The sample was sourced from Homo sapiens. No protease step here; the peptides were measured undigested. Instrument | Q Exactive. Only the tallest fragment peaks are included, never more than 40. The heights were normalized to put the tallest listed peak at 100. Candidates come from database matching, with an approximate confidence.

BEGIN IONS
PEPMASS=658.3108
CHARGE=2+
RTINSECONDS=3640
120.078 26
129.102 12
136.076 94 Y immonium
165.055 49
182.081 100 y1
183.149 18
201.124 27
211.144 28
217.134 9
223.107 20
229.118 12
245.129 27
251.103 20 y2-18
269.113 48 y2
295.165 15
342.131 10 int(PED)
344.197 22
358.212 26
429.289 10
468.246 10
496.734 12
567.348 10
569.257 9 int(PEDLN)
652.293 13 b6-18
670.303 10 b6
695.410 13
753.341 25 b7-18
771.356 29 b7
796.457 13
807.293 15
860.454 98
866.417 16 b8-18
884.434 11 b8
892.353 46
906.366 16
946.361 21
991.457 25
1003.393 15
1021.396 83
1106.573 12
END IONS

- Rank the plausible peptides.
  TPEDLNTIYSY
How sure: 0.99

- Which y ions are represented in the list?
  y1 and y2.

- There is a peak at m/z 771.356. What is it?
  You are looking at b7 at m/z 771.356, which corresponds to the first 7 residues (TPEDLNT), charge 1+.

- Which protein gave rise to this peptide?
  Rap guanine nucleotide exchange factor 6 (RAPGEF6, Q8TEU7), residues 21 to 31.

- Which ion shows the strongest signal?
  For m/z 182.081, the assignment is y1: the last residue (Y), charge 1+.